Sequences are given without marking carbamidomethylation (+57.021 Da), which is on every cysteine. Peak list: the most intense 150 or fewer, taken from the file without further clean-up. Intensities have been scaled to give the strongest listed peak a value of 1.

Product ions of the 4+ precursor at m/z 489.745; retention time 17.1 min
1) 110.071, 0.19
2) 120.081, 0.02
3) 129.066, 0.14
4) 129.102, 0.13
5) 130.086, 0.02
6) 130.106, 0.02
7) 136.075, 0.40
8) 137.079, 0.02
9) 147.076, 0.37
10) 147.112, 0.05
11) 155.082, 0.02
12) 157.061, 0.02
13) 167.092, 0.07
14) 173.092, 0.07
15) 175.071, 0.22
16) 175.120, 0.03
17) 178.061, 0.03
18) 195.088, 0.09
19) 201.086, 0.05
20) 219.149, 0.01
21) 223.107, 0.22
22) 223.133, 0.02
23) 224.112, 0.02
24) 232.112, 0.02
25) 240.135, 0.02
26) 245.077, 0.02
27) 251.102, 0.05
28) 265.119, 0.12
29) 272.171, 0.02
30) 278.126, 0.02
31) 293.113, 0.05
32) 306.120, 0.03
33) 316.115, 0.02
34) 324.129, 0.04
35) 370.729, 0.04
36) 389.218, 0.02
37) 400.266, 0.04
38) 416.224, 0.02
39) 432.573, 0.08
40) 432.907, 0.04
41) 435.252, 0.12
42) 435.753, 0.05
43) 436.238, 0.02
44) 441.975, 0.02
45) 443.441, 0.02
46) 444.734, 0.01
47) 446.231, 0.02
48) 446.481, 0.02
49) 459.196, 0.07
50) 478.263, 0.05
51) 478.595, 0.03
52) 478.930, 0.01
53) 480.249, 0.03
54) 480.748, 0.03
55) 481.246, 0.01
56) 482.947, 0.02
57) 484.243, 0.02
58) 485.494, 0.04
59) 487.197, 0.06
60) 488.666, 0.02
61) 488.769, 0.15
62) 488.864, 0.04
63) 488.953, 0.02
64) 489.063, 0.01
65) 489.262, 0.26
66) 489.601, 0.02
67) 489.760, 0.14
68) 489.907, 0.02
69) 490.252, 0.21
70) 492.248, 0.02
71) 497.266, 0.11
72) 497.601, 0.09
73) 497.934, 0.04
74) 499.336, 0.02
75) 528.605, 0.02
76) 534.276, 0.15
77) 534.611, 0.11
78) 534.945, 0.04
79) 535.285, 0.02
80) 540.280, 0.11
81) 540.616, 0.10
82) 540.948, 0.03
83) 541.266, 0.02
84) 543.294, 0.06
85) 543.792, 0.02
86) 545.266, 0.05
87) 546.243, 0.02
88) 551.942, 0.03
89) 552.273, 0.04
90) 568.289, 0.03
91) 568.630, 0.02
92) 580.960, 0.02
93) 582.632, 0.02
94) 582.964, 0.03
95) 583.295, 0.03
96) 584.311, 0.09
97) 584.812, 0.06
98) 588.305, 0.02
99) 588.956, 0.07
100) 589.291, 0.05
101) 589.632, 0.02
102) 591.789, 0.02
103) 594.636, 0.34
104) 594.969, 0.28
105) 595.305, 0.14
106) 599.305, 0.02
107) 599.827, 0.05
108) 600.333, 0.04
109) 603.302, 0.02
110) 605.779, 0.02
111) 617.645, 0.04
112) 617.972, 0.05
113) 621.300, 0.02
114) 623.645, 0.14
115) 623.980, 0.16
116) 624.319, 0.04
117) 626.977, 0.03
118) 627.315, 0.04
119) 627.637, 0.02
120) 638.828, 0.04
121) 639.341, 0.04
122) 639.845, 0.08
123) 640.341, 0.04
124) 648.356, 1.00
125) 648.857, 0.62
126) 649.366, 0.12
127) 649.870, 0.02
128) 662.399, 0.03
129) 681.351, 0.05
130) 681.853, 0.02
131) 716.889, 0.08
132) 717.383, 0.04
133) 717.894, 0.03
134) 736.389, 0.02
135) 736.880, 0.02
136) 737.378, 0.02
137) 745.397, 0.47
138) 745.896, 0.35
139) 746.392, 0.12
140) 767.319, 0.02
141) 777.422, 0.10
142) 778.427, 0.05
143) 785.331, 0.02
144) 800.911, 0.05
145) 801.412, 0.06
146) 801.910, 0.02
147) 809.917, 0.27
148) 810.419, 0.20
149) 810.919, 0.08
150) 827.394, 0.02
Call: SSYEGHPLSEERRPSPK
ID confidence: 99%
Mods: none | Elemental formula: C83H130N26O29 | Calculated mass: 1954.9497 Da | Explained intensity: 68% | Organism: Mus musculus | Order not fixed by the main ion series: L8-E10, R12-P16
Interpreted peaks: 110.071 imm. H | 129.102 y1-H2O | 130.086 y1-NH3 | 130.106 y1-H2O isotope | 136.075 imm. Y | 137.079 imm. Y isotope | 147.076 a2 | 147.112 y1 | 157.061 b2-H2O | 167.092 internal GH-CO | 175.071 b2 | 195.088 internal GH | 223.107 internal SY-CO | 224.112 internal SY-CO isotope | 251.102 internal SY | 265.119 internal YE-CO | 293.113 internal YE | 306.120 internal EGH-H2O | 324.129 internal EGH | 370.729 y6++ | 432.573 y11+++ | 432.907 y11+++ isotope | 435.252 y7++ | 435.753 y7++ isotope | 446.231 y15++++ | 446.481 y15++++ isotope | 478.263 y12+++ | 478.595 y12+++ isotope | 478.930 y12+++ 2nd isotope | 487.197 internal YEGH | 497.266 y13+++ | 497.601 y13+++ isotope | 497.934 y13+++ 2nd isotope | 540.280 y14+++ | 540.616 y14+++ isotope | 540.948 y14+++ 2nd isotope | 594.636 y15+++ | 594.969 y15+++ isotope | 595.305 y15+++ 2nd isotope | 599.827 y10++ | 600.333 y10++ isotope | 623.645 y16+++ | 623.980 y16+++ isotope | 624.319 y16+++ 2nd isotope | 639.845 y11-NH3++ | 640.341 y11-NH3++ isotope | 648.356 y11++ | 648.857 y11++ isotope | 716.889 y12++ | 736.389 y13-H2O++ | 736.880 y13-NH3++ | 737.378 y13-NH3++ isotope | 745.397 y13++ | 745.896 y13++ isotope | 746.392 y13++ 2nd isotope | 800.911 y14-H2O++ | 801.412 y14-NH3++ | 801.910 y14-NH3++ isotope | 809.917 y14++ | 810.419 y14++ isotope | 810.919 y14++ 2nd isotope

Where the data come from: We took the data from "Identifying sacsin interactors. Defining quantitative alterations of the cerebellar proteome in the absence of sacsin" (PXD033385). The study's record names Homo sapiens and Mus musculus. Experimental condition: strain: C57BL/6; material: cerebellum; genotype: wild type; extract: whole tissue lysate (8 M urea); method: Orbitrap Exploris 480. Protease: trypsin. Peptides were fragmented with HCD.